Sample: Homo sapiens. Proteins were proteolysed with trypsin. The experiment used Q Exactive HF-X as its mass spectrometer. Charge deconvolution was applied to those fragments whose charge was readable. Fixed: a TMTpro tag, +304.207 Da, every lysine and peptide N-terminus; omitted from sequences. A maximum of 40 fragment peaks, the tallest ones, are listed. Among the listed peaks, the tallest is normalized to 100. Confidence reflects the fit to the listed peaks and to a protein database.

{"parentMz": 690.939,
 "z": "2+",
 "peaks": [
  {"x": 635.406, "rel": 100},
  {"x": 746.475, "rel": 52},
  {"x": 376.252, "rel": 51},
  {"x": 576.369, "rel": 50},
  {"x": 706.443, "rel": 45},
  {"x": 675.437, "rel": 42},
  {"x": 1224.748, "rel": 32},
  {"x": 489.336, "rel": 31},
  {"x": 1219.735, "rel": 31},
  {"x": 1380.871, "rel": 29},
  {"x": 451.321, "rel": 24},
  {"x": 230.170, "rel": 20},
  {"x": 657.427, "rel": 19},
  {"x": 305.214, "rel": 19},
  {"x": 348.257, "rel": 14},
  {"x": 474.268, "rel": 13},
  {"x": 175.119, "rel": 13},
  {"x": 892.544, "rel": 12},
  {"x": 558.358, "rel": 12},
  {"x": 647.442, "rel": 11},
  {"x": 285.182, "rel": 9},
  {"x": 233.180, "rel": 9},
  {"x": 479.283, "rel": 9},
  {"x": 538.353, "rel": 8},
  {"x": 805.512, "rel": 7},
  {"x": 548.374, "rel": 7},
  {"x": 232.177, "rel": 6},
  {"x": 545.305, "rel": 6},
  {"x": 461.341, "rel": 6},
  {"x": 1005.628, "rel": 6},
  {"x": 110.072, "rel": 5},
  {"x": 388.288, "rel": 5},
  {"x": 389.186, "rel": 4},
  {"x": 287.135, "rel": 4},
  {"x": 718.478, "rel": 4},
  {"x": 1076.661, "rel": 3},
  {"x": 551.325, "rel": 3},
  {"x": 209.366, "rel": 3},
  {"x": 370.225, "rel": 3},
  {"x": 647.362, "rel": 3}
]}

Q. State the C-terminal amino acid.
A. K (lysine).

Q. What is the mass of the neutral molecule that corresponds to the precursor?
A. First m/z − 1.00728, then × 2: 1379.863 Da.

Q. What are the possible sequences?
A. ALSVAPSK
Estimated probability: 99%
Other contenders: nothing close

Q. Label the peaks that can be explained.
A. 305.214 [intact tag], 348.257 [a1], 376.252 [b1], 451.321 [y1], 461.341 [a2], 489.336 [b2], 538.353 [y2], 548.374 [a3], 558.358 [b3-H2O], 576.369 [b3], 635.406 [y3], 647.442 [a4], 657.427 [b4-H2O], 675.437 [b4], 706.443 [y4], 718.478 [a5], 746.475 [b5], 805.512 [y5], 892.544 [y6], 1005.628 [y7], 1380.871 [prec]

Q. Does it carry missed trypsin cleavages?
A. No, none.

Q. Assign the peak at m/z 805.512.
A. At m/z 805.512 the ion is y5, which denotes the last 5 residues (VAPSK), charge 1+.

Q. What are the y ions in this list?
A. y1, y2, y3, y4, y5, y6 and y7.